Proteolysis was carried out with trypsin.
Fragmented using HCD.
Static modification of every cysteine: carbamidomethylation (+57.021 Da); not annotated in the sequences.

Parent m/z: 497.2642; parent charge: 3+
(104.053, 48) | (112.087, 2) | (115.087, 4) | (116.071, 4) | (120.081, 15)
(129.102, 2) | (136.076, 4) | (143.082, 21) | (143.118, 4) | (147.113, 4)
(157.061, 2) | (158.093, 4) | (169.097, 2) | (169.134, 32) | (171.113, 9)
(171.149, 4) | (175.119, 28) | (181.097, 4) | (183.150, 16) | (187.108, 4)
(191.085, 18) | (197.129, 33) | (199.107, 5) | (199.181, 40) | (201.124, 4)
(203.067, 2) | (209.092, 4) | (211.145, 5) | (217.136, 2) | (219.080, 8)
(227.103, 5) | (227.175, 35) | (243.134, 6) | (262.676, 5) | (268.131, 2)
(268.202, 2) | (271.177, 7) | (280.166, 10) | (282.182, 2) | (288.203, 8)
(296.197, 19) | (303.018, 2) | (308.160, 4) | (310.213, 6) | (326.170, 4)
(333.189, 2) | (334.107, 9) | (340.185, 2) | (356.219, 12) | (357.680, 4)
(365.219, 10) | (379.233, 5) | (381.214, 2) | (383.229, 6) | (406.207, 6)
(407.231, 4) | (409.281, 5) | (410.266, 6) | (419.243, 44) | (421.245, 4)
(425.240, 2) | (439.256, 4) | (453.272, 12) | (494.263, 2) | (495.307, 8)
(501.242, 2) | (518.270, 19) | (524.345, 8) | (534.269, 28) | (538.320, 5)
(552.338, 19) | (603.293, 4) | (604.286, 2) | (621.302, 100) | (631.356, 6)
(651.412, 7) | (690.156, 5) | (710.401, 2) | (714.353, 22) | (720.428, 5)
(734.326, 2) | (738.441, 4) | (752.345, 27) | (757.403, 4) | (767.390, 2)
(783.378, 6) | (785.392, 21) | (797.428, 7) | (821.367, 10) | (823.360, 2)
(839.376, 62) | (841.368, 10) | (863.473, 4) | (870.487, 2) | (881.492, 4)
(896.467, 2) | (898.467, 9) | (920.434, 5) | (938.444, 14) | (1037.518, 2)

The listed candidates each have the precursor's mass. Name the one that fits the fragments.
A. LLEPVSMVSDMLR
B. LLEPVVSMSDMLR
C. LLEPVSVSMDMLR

Candidate B: LLEPVVSMSDMLR.

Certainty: 0.99
Assignments: 104.053: imm. M | 112.087: imm. R-NH3 | 158.093: y_1-NH3 | 169.097: internal VS-H2O | 169.134: internal PV-CO | 175.119: y_1 | 187.108: internal VS | 191.085: internal SM-CO | 197.129: internal PV | 199.107: internal EP-CO | 199.181: a_2 | 203.067: internal SD | 209.092: internal EP-H2O | 219.080: internal SM | 227.103: internal EP | 227.175: b_2 | 243.134: internal LE | 271.177: y_2-NH3 | 288.203: y_2 | 296.197: internal PVV | 308.160: internal EPV-H2O | 326.170: internal EPV | 334.107: internal MSD | 340.185: internal LEP | 356.219: b_3 | 383.229: internal PVVS | 419.243: y_3 | 425.240: internal EPVV | 439.256: internal LEPV | 453.272: b_4 | 524.345: a_5 | 534.269: y_4 | 552.338: b_5 | 603.293: y_5-H2O | 621.302: y_5 | 651.412: b_6 | 720.428: b_7-H2O | 734.326: y_6-H2O | 738.441: b_7 | 752.345: y_6 | 821.367: y_7-H2O | 839.376: y_7 | 920.434: y_8-H2O | 938.444: y_8 | 1037.518: y_9